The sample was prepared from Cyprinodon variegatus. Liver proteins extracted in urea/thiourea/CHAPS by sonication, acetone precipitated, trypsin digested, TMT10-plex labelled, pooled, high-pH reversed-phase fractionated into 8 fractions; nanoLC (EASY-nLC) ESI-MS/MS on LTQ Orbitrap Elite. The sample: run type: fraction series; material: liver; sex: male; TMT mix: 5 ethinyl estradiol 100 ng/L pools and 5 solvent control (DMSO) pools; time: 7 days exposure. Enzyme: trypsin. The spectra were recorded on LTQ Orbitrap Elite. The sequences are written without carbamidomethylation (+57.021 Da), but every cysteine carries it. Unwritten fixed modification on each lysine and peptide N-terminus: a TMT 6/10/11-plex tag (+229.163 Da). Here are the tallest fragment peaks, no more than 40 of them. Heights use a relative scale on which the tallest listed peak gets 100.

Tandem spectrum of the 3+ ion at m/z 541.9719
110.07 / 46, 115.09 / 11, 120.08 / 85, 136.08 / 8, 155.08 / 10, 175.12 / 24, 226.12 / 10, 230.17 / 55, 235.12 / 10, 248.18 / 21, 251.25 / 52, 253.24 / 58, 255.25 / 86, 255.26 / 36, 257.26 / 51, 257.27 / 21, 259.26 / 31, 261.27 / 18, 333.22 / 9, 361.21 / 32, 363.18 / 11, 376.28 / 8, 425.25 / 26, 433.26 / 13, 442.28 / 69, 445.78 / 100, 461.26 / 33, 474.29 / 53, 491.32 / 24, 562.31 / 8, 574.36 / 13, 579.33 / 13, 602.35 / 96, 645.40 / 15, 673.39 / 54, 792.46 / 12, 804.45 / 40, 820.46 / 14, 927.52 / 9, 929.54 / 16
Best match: MLQAFPQHPGLR - high
Elemental formula: C71[13C]4H119N20[15N]O17S; Precursor mass error: +1.3 ppm; Explained intensity: 54%; Bonds covered: 8 of 11; Protein: Sepiapterin reductase (A0A3Q2CKN0); Protein positions: 142-153; Organism: Cyprinodon variegatus
Fragment ions:
y1 +R: 175.12
y4 +PGL: 442.28
y5 +H: 579.33
y7 +PQ: 804.45
b1 +M: 361.21
b2 +L: 474.29
b3 +Q: 602.35
b4 +A: 673.39
b5 +F: 820.46
y4-NH3: 425.25
y5-NH3: 562.31
a1: 333.22
a3: 574.36
a4: 645.40
a5: 792.46
int(PG): 155.08
int(PQ): 226.12
int(HP): 235.12
int(PQH): 363.18
immonium H: 110.07
immonium F: 120.08
tag ion: 230.17